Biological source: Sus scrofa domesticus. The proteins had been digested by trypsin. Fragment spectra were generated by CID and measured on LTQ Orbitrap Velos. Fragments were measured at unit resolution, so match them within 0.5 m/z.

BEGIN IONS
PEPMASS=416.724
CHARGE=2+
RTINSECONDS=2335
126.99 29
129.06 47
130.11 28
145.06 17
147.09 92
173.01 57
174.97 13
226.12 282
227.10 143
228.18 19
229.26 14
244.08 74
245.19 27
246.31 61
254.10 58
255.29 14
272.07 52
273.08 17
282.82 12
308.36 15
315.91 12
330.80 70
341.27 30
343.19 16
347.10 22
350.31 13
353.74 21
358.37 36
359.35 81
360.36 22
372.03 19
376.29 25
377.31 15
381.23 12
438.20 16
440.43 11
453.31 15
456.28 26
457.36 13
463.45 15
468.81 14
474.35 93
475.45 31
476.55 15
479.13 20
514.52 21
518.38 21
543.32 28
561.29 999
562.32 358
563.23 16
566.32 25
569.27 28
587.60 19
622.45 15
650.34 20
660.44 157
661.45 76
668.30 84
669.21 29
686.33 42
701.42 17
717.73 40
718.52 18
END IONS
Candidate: N(+0.98)GVSDIVK
Posterior probability: 95%
Other contenders: nothing close
Bonds covered: 5 of 7
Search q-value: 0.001
Source protein: L-lactate dehydrogenase C chain (LDHC, Q9TSX5)
Protein positions: 298-305
Measured neutral mass: 831.433 Da
Residues the ladder does not order: N1-G2, D5-I6
Peak assignments: 561.29 = y5 | 562.32 = y5 13C | 660.44 = y6 | 474.35 = y4 | 147.09 = y1 | 668.30 = b7-H2O | 359.35 = y3 or b4 | 661.45 = y6 13C | 244.08 = a3 | 330.80 = y6^2 | 246.31 = y2 | 254.10 = b3-H2O | 173.01 = b2 | 129.06 = y1-H2O | 686.33 = b7 | 475.45 = y4 13C | 669.21 = b7-H2O 13C | 569.27 = b6-H2O | 543.32 = y5-H2O